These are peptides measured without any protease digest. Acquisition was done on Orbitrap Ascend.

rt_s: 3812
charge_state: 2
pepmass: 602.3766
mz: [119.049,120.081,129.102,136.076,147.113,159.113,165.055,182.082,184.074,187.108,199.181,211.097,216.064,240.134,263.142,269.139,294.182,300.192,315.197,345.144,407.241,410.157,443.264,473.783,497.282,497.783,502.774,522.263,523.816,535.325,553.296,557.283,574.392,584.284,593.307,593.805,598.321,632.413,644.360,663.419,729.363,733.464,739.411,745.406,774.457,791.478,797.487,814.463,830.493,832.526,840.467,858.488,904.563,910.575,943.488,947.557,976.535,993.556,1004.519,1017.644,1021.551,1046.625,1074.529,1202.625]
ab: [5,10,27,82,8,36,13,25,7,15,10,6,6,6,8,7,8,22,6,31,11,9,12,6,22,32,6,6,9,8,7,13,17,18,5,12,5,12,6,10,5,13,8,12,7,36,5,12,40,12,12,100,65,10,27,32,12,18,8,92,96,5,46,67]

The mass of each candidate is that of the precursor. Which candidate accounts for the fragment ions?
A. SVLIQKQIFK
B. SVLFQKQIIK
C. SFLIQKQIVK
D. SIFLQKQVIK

SVLIQKQIFK, option A.

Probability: 99%
Peak identities: y1 at 147.113, y2 at 294.182, y4 at 535.325, y5 at 663.419, y6 at 791.478, y7 at 904.563, y8 at 1017.644, b2 at 187.108, b3 at 300.192, b7 at 797.487, b8 at 910.575, y1-18 at 129.102, y6-17 at 774.457, a2 at 159.113, Imm-F at 120.081
Likely interfering peptide: KMLRDTLYY, charge 2, m/z 601.82; its peaks: y1 at 182.082, y2 at 345.144, b5 at 644.360, b6 at 745.406, b7 at 858.488, y7 at 943.488, b8 at 1021.551, y8 at 1074.529